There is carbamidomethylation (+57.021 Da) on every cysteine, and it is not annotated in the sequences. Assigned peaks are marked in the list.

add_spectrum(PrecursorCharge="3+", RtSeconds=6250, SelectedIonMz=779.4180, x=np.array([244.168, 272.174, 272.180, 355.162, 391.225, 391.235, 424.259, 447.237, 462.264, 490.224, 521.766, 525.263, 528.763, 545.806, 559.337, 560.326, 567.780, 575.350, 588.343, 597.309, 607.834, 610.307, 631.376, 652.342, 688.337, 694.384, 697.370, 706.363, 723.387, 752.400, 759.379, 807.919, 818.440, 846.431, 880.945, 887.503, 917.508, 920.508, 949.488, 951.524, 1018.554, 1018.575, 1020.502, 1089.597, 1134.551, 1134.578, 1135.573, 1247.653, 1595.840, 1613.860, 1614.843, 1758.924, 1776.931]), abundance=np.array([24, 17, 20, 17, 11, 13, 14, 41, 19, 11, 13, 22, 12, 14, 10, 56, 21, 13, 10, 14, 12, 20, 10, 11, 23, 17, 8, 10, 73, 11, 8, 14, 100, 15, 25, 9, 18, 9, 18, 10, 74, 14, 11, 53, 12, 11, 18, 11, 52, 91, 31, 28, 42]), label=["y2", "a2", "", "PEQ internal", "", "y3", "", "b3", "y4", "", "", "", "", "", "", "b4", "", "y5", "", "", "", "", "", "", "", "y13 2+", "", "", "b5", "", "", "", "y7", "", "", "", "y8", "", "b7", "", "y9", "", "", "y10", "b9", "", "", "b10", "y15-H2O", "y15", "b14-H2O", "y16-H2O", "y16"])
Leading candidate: WLFIYPEQGIATVNEIAFPK
Estimated confidence: very strong
Runners-up: none in contention
Modified residues: none | Chemical formula: C114H166N24O29 | Error: +3.0 ppm | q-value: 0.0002 | Observed mass: 2335.232 Da | Order not fixed by the main ion series: W1-F3, P6-E7, Q8-G9, N14-E15, P19-K20

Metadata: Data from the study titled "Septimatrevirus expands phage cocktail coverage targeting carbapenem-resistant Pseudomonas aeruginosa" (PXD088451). Digestion: trypsin. Instrument | timsTOF HT.